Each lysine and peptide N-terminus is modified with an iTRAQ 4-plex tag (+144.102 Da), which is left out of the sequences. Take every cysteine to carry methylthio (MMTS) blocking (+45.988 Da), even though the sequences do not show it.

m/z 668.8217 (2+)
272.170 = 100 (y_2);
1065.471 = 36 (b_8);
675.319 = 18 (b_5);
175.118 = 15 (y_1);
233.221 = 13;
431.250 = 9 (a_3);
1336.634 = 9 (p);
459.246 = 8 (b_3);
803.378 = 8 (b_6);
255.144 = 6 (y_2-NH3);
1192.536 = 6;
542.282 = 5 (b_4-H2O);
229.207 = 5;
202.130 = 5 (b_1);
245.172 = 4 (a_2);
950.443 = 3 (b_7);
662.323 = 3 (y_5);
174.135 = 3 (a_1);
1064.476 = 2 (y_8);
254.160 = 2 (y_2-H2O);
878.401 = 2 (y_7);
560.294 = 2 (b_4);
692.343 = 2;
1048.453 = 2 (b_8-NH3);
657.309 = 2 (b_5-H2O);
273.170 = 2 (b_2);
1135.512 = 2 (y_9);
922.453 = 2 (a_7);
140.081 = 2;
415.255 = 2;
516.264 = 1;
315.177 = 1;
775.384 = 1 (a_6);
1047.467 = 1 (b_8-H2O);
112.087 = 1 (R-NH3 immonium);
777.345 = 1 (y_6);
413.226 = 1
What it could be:
1. GAWTDQFDPR (prob. 99%)
Modifications: only the fixed ones
Chemical formula: C57[13C]3H85N16[15N]O18
Theoretical neutral mass: 1335.6329 Da
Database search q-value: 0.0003
Order not shown by the fragments: none

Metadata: Species listed for the study: Triticum aestivum and Triticum turgidum subsp. durum. Recorded for this sample: material: wholemeal flour (grain); extract: total extractable protein (50% 1-propanol, Tris-HCl, DTT), tryptic peptides; itraq mix: control cultivar (114, 116) and ATI-silenced line (115, 117). The protease here was trypsin. Mass spectrometer used: Q Exactive HF.